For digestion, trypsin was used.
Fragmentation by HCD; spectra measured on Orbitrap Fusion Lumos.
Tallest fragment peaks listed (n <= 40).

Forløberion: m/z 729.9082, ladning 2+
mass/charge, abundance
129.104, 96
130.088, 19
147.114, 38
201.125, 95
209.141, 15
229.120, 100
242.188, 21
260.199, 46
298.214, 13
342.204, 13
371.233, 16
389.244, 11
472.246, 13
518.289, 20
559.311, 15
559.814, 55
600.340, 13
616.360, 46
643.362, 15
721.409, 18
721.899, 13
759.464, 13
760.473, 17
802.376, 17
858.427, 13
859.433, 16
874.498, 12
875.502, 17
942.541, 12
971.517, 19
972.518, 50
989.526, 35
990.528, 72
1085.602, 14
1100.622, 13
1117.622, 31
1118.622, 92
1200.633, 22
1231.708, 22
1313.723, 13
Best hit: DLIKDDKIEELK, probability 90%
Modified residues: none; Intensity explained: 52%; Bond coverage: 9 of 11; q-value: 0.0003
Fragment annotation:
129.104: y1-H2O
130.088: y1-NH3
147.114: y1
201.125: a2
229.120: b2
242.188: y2-H2O
260.199: y2
342.204: b3
371.233: y3-H2O
389.244: y3
472.246: int(IKDD)
518.289: y4
559.311: y9^2
759.464: y6
874.498: y7
971.517: y8-H2O
989.526: y8
1117.622: y9